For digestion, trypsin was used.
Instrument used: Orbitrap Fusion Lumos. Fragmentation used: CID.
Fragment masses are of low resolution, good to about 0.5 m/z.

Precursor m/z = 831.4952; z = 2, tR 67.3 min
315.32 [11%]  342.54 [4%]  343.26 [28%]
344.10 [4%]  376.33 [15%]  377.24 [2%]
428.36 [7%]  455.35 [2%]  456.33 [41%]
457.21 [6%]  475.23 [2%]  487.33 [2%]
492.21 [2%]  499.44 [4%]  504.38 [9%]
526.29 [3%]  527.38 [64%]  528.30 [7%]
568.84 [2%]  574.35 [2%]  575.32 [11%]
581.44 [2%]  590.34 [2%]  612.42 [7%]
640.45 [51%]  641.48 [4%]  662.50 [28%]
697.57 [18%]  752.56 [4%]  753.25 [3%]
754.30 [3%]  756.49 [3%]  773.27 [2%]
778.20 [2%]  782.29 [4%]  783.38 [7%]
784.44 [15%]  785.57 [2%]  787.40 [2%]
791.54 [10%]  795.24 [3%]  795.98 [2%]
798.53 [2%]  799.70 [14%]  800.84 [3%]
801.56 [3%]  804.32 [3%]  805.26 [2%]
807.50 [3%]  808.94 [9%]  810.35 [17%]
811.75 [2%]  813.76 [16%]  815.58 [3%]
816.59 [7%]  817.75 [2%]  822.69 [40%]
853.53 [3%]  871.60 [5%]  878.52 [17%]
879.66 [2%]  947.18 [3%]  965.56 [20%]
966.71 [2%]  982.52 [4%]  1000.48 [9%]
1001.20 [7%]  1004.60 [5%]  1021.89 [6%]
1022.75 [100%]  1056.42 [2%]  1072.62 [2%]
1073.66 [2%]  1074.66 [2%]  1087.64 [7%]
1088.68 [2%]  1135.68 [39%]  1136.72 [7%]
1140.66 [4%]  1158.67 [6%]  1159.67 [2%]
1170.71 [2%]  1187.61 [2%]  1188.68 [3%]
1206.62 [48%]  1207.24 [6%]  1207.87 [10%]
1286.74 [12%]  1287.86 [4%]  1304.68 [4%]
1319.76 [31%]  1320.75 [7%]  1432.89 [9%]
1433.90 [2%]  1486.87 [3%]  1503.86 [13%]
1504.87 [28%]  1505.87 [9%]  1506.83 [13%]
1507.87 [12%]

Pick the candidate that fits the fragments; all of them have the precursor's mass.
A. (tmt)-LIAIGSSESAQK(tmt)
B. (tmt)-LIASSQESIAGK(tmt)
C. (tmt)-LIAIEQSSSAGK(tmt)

A fits best. Per candidate, the matched b and y ions number 22 for A, 10 for B and 12 for C.

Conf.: 0.99
Interpreted peaks: {"a1": 315.32, "b1": 343.26, "y1": 376.33, "y1 isotope": 377.24, "a2": 428.36, "b2": 456.33, "b2 isotope": 457.21, "y2-NH3": 487.33, "a3": 499.44, "y2": 504.38, "b3": 527.38, "b3 isotope": 528.30, "y3": 575.32, "a4": 612.42, "b4": 640.45, "b4 isotope": 641.48, "y4": 662.50, "b5": 697.57, "b6": 784.44, "b6 isotope": 785.57, "y5": 791.54, "precursor-H2O^2": 822.69, "b7-H2O": 853.53, "b7": 871.60, "y6": 878.52, "y6 isotope": 879.66, "y7": 965.56, "y7 isotope": 966.71, "b8-H2O": 982.52, "b8": 1000.48, "y8-H2O": 1004.60, "y8": 1022.75, "b9": 1087.64, "b9 isotope": 1088.68, "y9": 1135.68, "y9 isotope": 1136.72, "b10-H2O": 1140.66, "b10": 1158.67, "b10 isotope": 1159.67, "y10-H2O": 1188.68, "y10": 1206.62, "b11": 1286.74, "b11 isotope": 1287.86, "y11": 1319.76, "y11 isotope": 1320.75}